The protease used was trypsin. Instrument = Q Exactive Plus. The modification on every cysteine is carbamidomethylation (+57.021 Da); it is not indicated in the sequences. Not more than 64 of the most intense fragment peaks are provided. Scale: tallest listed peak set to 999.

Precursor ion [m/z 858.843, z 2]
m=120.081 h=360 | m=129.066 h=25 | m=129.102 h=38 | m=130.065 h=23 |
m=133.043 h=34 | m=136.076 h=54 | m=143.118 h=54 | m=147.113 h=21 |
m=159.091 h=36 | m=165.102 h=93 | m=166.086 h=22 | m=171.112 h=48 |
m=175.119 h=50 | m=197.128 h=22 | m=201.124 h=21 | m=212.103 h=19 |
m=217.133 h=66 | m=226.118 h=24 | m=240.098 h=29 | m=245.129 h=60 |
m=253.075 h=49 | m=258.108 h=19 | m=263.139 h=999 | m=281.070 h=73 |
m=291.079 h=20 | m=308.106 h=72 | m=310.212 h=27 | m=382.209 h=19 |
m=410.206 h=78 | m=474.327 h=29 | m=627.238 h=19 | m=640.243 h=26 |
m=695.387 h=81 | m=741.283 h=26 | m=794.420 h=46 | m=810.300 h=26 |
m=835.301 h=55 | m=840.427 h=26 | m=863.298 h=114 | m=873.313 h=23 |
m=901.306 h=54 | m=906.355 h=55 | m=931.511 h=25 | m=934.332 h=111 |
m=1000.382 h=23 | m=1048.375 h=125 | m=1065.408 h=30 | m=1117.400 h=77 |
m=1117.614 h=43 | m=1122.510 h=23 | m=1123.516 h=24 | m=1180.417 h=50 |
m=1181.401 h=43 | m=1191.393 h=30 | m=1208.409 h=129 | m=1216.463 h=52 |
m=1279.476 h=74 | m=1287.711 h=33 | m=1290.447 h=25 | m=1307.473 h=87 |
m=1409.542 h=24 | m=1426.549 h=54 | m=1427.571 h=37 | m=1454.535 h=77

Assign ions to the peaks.
263.139 is y2; 120.081 is F immonium; 1208.409 is b10; 1048.375 is b9; 863.298 is b7; 934.332 is b8; 1307.473 is b11; 410.206 is y3; 1454.535 is b12; 1279.476 is a11; 308.106 is b2; 245.129 is y2-H2O; 835.301 is a7; 1426.549 is a12; 1180.417 is a10; 133.043 is C(cam) immonium; 1290.447 is b11-NH3; 166.086 is y1

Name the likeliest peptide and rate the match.
FCSESDHANCVFPF
How sure: 0.99

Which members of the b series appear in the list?
b2, b7, b8, b9, b10, b11 and b12.